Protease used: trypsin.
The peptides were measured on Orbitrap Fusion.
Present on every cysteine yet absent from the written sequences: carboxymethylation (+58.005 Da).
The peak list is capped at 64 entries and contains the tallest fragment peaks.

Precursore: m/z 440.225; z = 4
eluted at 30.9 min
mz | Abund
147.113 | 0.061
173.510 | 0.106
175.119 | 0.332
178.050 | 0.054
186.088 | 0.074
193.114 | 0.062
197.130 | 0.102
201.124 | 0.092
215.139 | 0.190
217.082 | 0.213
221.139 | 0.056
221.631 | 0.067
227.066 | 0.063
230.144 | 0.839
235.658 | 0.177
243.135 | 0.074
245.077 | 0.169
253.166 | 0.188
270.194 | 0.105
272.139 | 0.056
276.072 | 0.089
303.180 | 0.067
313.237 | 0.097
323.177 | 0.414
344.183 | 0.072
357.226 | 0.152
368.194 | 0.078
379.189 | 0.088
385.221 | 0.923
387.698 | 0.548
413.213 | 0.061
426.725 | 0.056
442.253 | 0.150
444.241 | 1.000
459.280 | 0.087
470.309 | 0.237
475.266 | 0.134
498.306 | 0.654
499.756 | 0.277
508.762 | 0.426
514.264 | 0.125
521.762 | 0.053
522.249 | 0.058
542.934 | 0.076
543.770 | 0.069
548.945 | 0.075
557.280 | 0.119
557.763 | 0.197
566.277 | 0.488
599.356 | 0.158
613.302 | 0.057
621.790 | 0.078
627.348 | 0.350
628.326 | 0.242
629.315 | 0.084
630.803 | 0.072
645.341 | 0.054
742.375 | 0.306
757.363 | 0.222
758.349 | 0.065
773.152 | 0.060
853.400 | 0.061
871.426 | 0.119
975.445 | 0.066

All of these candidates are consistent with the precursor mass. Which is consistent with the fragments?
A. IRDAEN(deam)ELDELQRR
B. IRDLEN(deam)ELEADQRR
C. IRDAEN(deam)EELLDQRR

B, peptide IRDLEN(deam)ELEADQRR. The b and y ion matches total 7 for A, 19 for B and 7 for C.

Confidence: almost certain, 99%
Marked peaks:
175.119 → y(1)+
193.114 → b(3)++
215.139 → internal LE-CO
217.082 → internal EN(deam)-CO
221.631 → y(3)-NH3++
227.066 → internal EN(deam)-H2O
230.144 → y(3)++
243.135 → internal LE
245.077 → internal EN(deam)
253.166 → b(2)-NH3+
270.194 → b(2)+
272.139 → internal RD
323.177 → y(5)++
357.226 → a(3)+
368.194 → b(3)-NH3+
379.189 → y(6)-NH3++
385.221 → b(3)+
387.698 → y(6)++
442.253 → y(3)-NH3+
444.241 → y(7)++
459.280 → y(3)+
470.309 → a(4)+
498.306 → b(4)+
499.756 → y(8)-H2O++
508.762 → y(8)++
514.264 → internal RDLE
548.945 → y(13)+++
557.280 → b(9)++
557.763 → y(9)-NH3++
566.277 → y(9)++
599.356 → a(5)+
621.790 → y(10)-H2O++
627.348 → b(5)+
628.326 → y(5)-NH3+
630.803 → y(10)++
645.341 → y(5)+
742.375 → b(6)+
757.363 → y(6)-NH3+
853.400 → b(7)-H2O+
871.426 → b(7)+